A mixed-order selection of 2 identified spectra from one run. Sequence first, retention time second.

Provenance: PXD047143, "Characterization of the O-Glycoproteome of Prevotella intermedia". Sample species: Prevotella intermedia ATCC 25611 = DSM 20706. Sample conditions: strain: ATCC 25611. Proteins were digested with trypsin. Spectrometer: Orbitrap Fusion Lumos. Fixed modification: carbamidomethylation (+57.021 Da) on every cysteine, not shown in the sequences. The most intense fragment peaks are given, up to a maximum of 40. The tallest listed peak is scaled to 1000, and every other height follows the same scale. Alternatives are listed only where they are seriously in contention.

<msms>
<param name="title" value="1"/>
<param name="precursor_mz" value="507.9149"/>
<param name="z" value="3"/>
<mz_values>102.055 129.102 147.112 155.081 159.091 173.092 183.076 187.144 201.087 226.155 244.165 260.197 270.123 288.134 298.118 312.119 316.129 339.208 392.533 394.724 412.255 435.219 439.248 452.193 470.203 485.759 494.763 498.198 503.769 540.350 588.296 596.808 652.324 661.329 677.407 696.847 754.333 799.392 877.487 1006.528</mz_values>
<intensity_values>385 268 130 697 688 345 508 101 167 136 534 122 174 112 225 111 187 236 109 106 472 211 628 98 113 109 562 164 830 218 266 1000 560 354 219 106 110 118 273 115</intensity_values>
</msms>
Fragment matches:
- 147.112: y1 +K
- 244.165: y2 +P
- 412.255: y4 +PA
- 540.350: y5 +K
- 677.407: y6 +H
- 339.208: y6^2
- 877.487: y8 +AE
- 439.248: y8^2
- 1006.528: y9 +E
- 503.769: y9^2
- 596.808: y10^2 +W
- 661.329: y11^2 +E
- 696.847: y12^2 +A
- 201.087: b2 +EA
- 129.102: y1-H2O
- 226.155: y2-H2O
- 394.724: y7-H2O^2
- 494.763: y9-H2O^2
- 588.296: y10-NH3^2
- 652.324: y11-H2O^2
- 183.076: b2-H2O
- 312.119: b3-H2O
- 498.198: b4-H2O
- 102.055: a1
- 173.092: a2
- 288.134: internal EW-CO
- 298.118: internal EW-H2O
- 316.129: internal EW
- 159.091: imm W
Sequence: EAEWEAEHKPAPK
Certainty: almost certain, 99%
Next best: nothing close
Recorded at 20.8 min

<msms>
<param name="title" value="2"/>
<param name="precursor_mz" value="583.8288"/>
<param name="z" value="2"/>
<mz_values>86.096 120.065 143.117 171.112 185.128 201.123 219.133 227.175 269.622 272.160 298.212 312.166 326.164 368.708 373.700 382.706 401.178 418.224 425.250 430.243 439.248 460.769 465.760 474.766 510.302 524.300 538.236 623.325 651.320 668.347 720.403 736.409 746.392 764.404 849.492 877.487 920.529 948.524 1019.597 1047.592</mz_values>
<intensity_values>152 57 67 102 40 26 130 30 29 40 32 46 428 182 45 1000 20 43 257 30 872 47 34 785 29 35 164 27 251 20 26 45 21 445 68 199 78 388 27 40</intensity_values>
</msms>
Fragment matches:
- 120.065: y1 +T
- 219.133: y2 +V
- 401.178: b3 +ERD
- 538.236: b4 +H
- 651.320: b5 +L
- 326.164: b5^2
- 764.404: b6 +L
- 382.706: b6^2
- 877.487: b7 +I
- 439.248: b7^2
- 948.524: b8 +A
- 474.766: b8^2
- 1047.592: b9 +V
- 524.300: b9^2
- 201.123: y2-H2O
- 272.160: y3-H2O
- 1019.597: y9-H2O
- 510.302: y9-H2O^2
- 746.392: b6-H2O
- 373.700: b6-H2O^2
- 430.243: b7-H2O^2
- 465.760: b8-H2O^2
- 623.325: a5
- 736.409: a6
- 849.492: a7
- 920.529: a8
- 143.117: internal AV-CO
- 171.112: internal AV
- 185.128: internal IA
- 227.175: internal LL
- 298.212: internal LIA
- 86.096: imm L/I
Sequence: ERDHLLIAVT
Certainty: almost certain, 99%
Next best: nothing close
Recorded at 34.7 min